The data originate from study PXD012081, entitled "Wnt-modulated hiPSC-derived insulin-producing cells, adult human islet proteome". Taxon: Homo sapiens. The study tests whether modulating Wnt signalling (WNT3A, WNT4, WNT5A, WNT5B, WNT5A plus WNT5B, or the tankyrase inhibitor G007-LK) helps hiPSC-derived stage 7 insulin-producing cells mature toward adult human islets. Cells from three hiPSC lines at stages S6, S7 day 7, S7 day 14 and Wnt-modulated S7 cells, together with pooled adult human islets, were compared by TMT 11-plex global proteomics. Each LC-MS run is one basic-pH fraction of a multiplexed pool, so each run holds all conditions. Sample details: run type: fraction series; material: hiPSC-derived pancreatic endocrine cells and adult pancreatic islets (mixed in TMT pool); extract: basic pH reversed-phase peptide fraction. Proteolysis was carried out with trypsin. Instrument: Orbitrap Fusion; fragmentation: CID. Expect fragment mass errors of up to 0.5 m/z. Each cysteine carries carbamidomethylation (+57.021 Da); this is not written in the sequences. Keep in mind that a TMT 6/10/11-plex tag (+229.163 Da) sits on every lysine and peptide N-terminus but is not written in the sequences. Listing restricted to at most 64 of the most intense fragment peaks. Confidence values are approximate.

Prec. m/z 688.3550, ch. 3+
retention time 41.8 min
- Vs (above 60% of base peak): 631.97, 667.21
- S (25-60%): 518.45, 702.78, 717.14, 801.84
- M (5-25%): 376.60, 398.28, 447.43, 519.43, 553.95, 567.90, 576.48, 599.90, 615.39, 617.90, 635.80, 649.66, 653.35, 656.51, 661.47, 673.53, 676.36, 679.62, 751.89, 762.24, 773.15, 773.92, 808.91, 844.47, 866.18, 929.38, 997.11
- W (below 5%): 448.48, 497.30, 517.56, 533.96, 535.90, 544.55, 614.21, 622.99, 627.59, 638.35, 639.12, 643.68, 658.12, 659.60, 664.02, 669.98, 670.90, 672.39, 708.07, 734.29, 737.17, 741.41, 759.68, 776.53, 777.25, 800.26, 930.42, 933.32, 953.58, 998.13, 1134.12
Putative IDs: {"ACM(ox)EEMHQVAIAAK": "secure, 98%"}
Modifications: oxidation on M3 | Chemical formula: C81[13C]8H149N21[15N]2O26S3 | Calculated mass: 2062.0415 Da | Explained intensity: 47% | Bond coverage: 9 of 13 | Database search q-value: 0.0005 | Source protein: Nuclear pore complex protein Nup85 (NUP85, Q9BW27) | Residues: 111-124 | Taxon: Homo sapiens | Stretches of unproven order: A1-E4, E5-M6
Fragment annotation: y1 (376.60), y2 (447.43), y3 (518.45), y5 (702.78), y8 2+ (533.96), y10 2+ (664.02), b7 2+ (567.90), b8 2+ (631.97), b10 2+ (717.14), b12 2+ (808.91), b13 2+ (844.47), y6 or y12 2+ (801.84), y2 isotope (448.48), y3 isotope (519.43)